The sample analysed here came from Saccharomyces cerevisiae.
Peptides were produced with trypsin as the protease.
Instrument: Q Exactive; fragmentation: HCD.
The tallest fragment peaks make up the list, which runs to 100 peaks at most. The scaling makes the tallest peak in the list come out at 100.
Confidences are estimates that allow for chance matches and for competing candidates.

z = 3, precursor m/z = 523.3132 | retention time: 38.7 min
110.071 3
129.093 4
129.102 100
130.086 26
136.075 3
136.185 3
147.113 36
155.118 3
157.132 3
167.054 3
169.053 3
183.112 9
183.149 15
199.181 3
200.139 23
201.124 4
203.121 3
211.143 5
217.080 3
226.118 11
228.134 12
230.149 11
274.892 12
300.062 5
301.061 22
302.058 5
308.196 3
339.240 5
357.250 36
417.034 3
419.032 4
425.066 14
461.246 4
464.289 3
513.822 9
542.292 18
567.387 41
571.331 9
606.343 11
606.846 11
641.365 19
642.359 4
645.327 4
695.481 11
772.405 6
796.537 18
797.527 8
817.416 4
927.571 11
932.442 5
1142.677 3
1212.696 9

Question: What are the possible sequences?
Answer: KNIADVMTKPLPIK, probability 0.99

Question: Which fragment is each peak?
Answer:
- y1-H2O, 129.102
- y5, 567.387
- y3, 357.250
- y1, 147.113
- y1-NH3, 130.086
- internal NI-CO, 200.139
- b6, 641.365
- y7, 796.537
- b5, 542.292
- internal PL-CO, 183.149
- internal NI, 228.134
- y6, 695.481
- y11++, 606.846
- b2-NH3, 226.118
- internal TK, 230.149
- y8, 927.571
- b11++, 606.343
- y10++, 571.331
- y9++, 513.822
- y11, 1212.696
- b7, 772.405
- internal PL, 211.143
- y3-H2O, 339.240
- internal PLP, 308.196
- y8++, 464.289

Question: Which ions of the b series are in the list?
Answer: b5, b6, b7 and b11.

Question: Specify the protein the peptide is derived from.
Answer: Transposon Ty1-DR6 Gag-Pol polyprotein (TY1B-DR6, P0C2I3), residues 1731 to 1744; the same sequence is also encoded elsewhere (other genes: 40).